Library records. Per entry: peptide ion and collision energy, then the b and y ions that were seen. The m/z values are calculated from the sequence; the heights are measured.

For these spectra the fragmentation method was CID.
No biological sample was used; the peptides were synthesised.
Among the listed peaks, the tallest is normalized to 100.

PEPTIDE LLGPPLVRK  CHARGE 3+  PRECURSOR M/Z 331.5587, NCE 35
227.1754 12 b2
355.2396 1 y6++
383.7503 100 y7++
440.2924 19 y8++
612.4191 1 y5

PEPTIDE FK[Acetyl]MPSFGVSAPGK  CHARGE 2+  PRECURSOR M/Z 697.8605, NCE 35
301.1870 15 y3
318.1812 41 b2
372.2242 2 y4
449.2217 37 b3
459.2562 6 y5
539.2735 4 y11++
615.3461 6 y7
624.3263 3 y12++
633.3065 1 b5
762.4145 3 y8
780.3749 3 b6
849.4465 3 y9
936.4648 5 b8
946.4993 100 y10
1023.4968 2 b9
1077.5398 66 y11
1094.5339 14 b10

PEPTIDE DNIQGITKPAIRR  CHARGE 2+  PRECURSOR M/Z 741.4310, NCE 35
230.0771 2 b2
343.1612 2 b3
477.8140 1 y8++
506.3247 4 y9++
528.2413 2 b5
570.3540 4 y10++
612.3940 7 y5
626.8961 5 y11++
641.3253 1 b6
654.3751 3 b12++
683.9175 100 y12++
841.5366 4 y7
1011.6422 3 y9
1307.7430 12 b12

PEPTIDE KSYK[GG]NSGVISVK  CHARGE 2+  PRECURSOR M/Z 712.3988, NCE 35
216.1343 3 b2
246.1812 12 y2
333.2133 54 y3
379.1976 4 b3
402.2347 4 y8++
440.2196 1 b7++
446.2973 37 y4
489.7538 9 b8++
523.3036 35 y9++
545.3657 8 y5
546.2958 9 b9++
589.8118 11 b10++
602.3872 23 y6
604.8353 27 y10++
621.3355 33 b4
639.3461 46 b11++
648.3513 100 y11++
689.4192 31 y7
735.3784 10 b5
803.4622 50 y8
822.4105 8 b6
879.4319 6 b7
978.5003 33 b8
1045.6000 19 y9
1091.5844 49 b9
1178.6165 22 b10
1208.6633 22 y10
1277.6848 32 b11
1295.6954 40 y11

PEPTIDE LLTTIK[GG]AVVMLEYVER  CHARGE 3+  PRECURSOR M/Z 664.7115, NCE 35
202.1186 1 y3++
227.1754 8 b2
304.1616 21 y2
328.2231 7 b3
348.1716 3 y5++
392.7500 7 b6++
403.2299 33 y3
404.7136 15 y6++
428.2686 5 b7++
429.2708 16 b4
470.2339 26 y7++
477.8028 11 b8++
519.7681 28 y8++
527.3370 22 b9++
542.3548 31 b5
566.2933 78 y4
569.3022 22 y9++
592.8572 37 b10++
604.8208 18 y10++
649.3992 62 b11++
695.3359 100 y5
713.9205 37 b12++
725.8898 44 y11++
782.4318 17 y12++
784.4927 15 b6
795.4522 52 b13++
808.4199 51 y6
832.9556 15 y13++
844.9864 40 b14++
855.5298 17 b7
883.4795 64 y14++
909.5077 20 b15++
939.4604 43 y7
940.0215 14 y15++
954.5983 28 b8
1038.5288 16 y8
1053.6666 20 b9
1137.5973 2 y9
1184.7072 7 b10
1208.6344 1 y10

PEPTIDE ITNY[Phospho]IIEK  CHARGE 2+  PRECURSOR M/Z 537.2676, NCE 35
215.1390 18 b2
276.1554 5 y2
389.2395 6 y3
430.2017 5 y6++
480.7255 30 y7++
502.3235 8 y4
572.2116 6 b4
685.2957 5 b5
745.3532 12 y5
798.3798 6 b6
859.3961 100 y6
927.4223 8 b7
960.4438 27 y7

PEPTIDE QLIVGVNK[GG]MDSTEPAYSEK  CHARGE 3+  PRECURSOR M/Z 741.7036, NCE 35
242.1499 4 b2
276.1554 2 y2
347.6740 7 y6++
355.2340 12 b3
363.1874 10 y3
412.1953 1 y7++
454.3024 7 b4
462.7191 1 y8++
506.2351 1 y9++
511.3239 2 b5
526.2507 5 y4
549.3104 1 b9++
563.7486 1 y10++
597.2878 15 y5
606.8239 5 b10++
610.3923 5 b6
629.2688 3 y11++
650.3399 4 b11++
694.3406 88 y6
700.8638 2 b12++
724.4352 60 b7
750.3378 6 y12++
765.3851 2 b13++
807.3593 56 y13++
823.3832 22 y7
856.8934 12 y14++
885.4042 100 y15++
924.4309 15 y8
930.9617 2 b16++
934.9384 40 y16++
966.5731 2 b8
974.4777 1 b17++
991.4804 32 y17++
1011.4630 19 y9
1038.9989 1 b18++
1126.4899 21 y10
1257.5304 6 y11

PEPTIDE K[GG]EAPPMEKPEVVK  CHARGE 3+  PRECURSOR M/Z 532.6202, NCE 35
222.1161 2 b3++
246.1812 4 y2
270.6425 3 b4++
286.1761 3 y5++
319.1689 8 b5++
345.2496 11 y3
350.2236 15 y6++
372.1878 18 b2
384.6891 2 b6++
414.7449 7 y7++
443.2249 31 b3
449.2104 4 b7++
474.2922 3 y4
480.2652 6 y8++
513.2579 12 b8++
540.2776 12 b4
561.7842 4 b9++
571.3450 50 y5
577.3179 54 y10++
612.8365 100 y11++
626.3055 19 b10++
637.3304 4 b5
675.8397 20 b11++
677.3578 34 y12++
699.4399 19 y6
725.3740 35 b12++
768.3709 15 b6
828.4825 17 y7
897.4135 23 b7
959.5230 4 y8
1025.5084 6 b8
1056.5758 9 y9
1153.6285 1 y10

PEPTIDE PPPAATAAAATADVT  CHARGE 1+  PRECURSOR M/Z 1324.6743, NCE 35
434.2398 8 b5
535.2875 5 b6
606.3246 5 b7
677.3617 14 b8
748.3988 17 b9
819.4359 24 b10
920.4836 11 b11
962.4789 1 y11
991.5208 12 b12
1033.5160 2 y12
1106.5476 100 b13
1130.5688 7 y13
1205.6161 64 b14
1227.6216 14 y14

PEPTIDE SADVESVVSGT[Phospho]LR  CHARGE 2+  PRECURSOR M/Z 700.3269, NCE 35
274.1034 11 b3
288.2030 21 y2
356.6731 4 y6++
373.1718 14 b4
406.2073 4 y7++
449.7233 1 y8++
469.2170 26 y3
502.2144 23 b5
514.2446 6 y9++
526.2385 66 y4
563.7788 13 y10++
589.2464 18 b6
613.2705 100 y5
621.2923 14 y11++
656.8109 51 y12++
688.3148 36 b7
712.3389 78 y6
787.3832 39 b8
811.4073 17 y7
874.4153 23 b9
898.4394 39 y8
931.4367 9 b10
1027.4819 25 y9
1112.4507 2 b11
1126.5504 1 y10
1225.5348 16 b12
1241.5773 2 y11
1312.6144 1 y12

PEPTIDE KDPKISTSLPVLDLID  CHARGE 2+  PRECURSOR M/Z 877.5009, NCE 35
360.2129 2 y3
469.2769 2 b4
475.2399 1 y4
534.3084 5 b10++
582.3610 11 b5
588.3239 2 y5
640.3846 5 b12++
669.3930 5 b6
687.3923 2 y6
697.8981 14 b13++
707.4136 3 y13++
754.4401 34 b14++
755.9400 99 y14++
770.4407 9 b7
784.4451 28 y7
810.9822 100 b15++
813.4534 12 y15++
857.4727 11 b8
897.5292 4 y8
970.5568 31 b9
984.5612 6 y9
1067.6095 2 b10
1085.6089 1 y10
1166.6780 8 b11
1172.6409 6 y11
1279.7620 5 b12
1394.7889 6 b13
1510.8727 36 y14